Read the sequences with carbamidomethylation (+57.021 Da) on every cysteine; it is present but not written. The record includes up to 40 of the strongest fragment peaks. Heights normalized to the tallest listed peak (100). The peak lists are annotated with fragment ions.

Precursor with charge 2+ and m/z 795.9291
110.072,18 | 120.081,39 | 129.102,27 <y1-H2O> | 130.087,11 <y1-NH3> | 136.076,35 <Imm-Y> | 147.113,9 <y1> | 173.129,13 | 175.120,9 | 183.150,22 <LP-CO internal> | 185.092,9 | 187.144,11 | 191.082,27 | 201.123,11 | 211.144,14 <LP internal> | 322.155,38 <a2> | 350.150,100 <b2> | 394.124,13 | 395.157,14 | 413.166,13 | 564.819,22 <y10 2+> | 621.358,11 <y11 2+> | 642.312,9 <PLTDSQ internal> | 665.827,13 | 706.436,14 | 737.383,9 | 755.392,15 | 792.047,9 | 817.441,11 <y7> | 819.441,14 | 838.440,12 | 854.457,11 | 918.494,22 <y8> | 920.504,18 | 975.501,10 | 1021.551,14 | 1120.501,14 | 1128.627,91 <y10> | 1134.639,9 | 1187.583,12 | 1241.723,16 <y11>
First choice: YWLPLTDSQIVQK, highly likely
PTMs: none | Theoretical neutral mass: 1589.8453 Da | Precursor mass error: -1.1 ppm | Intensity explained: 56% | Backbone bonds with an ion: 5 of 12 | Protein match: Apoptotic chromatin condensation inducer in the nucleus (ACIN1, Q9UKV3) | Location: 1225-1237 | Species: Homo sapiens | Order not fixed by the main ion series: Y1-W2, P4-L5, D7-Q12

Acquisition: The sample analysed here came from Homo sapiens. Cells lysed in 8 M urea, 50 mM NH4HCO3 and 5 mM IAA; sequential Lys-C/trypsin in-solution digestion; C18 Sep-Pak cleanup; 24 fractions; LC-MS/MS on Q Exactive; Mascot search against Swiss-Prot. Recorded for this sample: run type: fraction series; strain: Hep3B; material: cells; health: hepatocellular carcinoma; method: Q Exactive, data-dependent LC-MS/MS; fraction: fraction 14. The fragments were produced by HCD.